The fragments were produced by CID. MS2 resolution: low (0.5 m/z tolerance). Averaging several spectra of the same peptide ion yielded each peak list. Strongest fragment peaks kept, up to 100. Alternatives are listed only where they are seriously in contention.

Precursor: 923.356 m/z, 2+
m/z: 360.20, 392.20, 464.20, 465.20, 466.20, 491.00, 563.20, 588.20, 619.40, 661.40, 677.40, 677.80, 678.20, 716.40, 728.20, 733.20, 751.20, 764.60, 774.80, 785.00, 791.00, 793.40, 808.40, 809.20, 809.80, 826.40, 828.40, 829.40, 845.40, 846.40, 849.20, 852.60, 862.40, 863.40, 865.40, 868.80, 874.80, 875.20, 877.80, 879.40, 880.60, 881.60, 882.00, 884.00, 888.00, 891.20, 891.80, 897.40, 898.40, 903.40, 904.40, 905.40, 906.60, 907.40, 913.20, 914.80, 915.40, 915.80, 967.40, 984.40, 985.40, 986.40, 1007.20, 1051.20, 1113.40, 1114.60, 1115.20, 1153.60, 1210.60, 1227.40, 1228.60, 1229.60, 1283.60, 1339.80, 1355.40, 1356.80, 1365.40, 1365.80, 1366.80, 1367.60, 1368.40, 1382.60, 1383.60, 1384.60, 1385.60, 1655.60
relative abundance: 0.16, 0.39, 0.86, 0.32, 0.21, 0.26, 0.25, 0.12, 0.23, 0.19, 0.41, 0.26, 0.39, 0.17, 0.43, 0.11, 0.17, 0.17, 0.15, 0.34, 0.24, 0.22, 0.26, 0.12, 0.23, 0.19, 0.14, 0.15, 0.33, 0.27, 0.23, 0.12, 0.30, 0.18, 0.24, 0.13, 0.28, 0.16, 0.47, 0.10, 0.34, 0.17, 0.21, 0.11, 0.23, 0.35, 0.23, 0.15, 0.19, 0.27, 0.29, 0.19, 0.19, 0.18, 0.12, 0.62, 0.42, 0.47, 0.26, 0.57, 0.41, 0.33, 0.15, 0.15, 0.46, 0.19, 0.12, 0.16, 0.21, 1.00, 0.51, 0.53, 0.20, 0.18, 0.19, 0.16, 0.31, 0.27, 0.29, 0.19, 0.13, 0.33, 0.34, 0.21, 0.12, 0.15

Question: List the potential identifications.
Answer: MMEVQNEC(cam)M(ox)NVC(cam)ER - secure

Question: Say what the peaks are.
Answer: 392.20: b3, 464.20: y3, 465.20: y3 iso1, 563.20: y4, 619.40: b5, 677.40: y5, 716.40: b6-NH3, 728.20: y11++, 733.20: b6, 845.40: b7-NH3, 862.40: b7, 863.40: b7 iso1, 914.80: prec-H2O++, 967.40: y7-NH3, 984.40: y7, 985.40: y7 iso1, 1113.40: y8, 1114.60: y8 iso1, 1227.40: y9, 1228.60: y9 iso1, 1283.60: b10, 1382.60: b11, 1383.60: b11 iso1